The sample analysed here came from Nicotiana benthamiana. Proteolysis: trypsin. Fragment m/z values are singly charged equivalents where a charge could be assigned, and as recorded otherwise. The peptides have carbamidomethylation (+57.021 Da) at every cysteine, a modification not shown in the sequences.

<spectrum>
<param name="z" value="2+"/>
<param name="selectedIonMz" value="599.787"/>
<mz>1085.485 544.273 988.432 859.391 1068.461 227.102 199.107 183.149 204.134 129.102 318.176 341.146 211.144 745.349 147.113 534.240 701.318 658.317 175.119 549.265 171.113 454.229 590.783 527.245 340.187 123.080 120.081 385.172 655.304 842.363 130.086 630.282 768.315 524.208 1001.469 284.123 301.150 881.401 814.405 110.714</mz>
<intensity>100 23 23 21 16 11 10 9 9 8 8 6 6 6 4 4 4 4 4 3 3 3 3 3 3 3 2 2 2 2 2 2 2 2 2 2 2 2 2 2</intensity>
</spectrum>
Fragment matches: 129.102 is y1-18; 130.086 is y1-17; 147.113 is y1; 183.149 is a2; 199.107 is int(PE-28); 204.134 is y2; 211.144 is b2; 227.102 is int(PE); 301.150 is y3-17; 318.176 is y3; 340.187 is b3; 341.146 is int(PEN); 454.229 is b4; 527.245 is y5-17; 534.240 is y10-18^2+; 544.273 is y5; 590.783 is prec-18^2+; 655.304 is b6; 658.317 is y6; 745.349 is y7; 842.363 is y8-17; 859.391 is y8; 881.401 is b8; 988.432 is y9; 1068.461 is y10-17; 1085.485 is y10
Possible identities:
* LPENSNPENGK | confident
Modifications: none
Elemental formula: C49H79N15O20
Monoisotopic mass: 1197.5626 Da
Explained intensity: 90%
Backbone bonds with an ion: 9 of 10